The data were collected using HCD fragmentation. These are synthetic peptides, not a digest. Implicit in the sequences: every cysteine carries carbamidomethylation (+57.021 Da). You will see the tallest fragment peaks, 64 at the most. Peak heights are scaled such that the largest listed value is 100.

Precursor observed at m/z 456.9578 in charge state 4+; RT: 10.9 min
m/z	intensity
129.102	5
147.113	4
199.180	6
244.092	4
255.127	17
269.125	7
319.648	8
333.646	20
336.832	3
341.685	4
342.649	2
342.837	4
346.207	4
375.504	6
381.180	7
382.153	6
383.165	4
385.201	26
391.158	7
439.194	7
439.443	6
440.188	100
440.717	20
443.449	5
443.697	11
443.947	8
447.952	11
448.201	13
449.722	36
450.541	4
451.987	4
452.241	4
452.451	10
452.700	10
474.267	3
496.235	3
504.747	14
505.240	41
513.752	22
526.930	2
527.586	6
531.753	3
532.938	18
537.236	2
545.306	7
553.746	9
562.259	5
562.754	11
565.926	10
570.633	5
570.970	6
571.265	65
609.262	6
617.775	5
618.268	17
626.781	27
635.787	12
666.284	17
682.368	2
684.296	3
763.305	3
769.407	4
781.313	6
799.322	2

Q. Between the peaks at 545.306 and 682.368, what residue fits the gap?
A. Delta = 137.062; match: histidine (H) (residue mass 137.059).

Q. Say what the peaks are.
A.
mz,ion
147.113,y1
346.207,y4
474.267,y5
545.306,y6
682.368,y7
341.685,y7^2
385.201,y8^2
449.722,y9^2
513.752,y10^2
342.837,y10^3
571.265,y11^2
381.180,y11^3
635.787,y12^2
527.586,y15^3
565.926,y16^3
684.296,b6
342.649,b6^2
799.322,b7
129.102,y1-18
440.717,y9-18^2
504.747,y10-18^2
505.240,y10-17^2
562.259,y11-18^2
562.754,y11-17^2
626.781,y12-18^2
383.165,b3-18
440.188,b4-18
537.236,b5-18
269.125,b5-18^2
666.284,b6-18
333.646,b6-18^2
781.313,b7-18
391.158,b7-18^2
452.451,p-18^4
452.700,p-17^4
244.092,internal-DQ

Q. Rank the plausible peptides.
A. EDRGPEDQESHAQGAAK (0.99)

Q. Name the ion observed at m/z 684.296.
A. m/z 684.296 corresponds to b6, i.e. the first 6 residues (EDRGPE), charge 1+.

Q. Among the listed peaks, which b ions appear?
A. b6 and b7.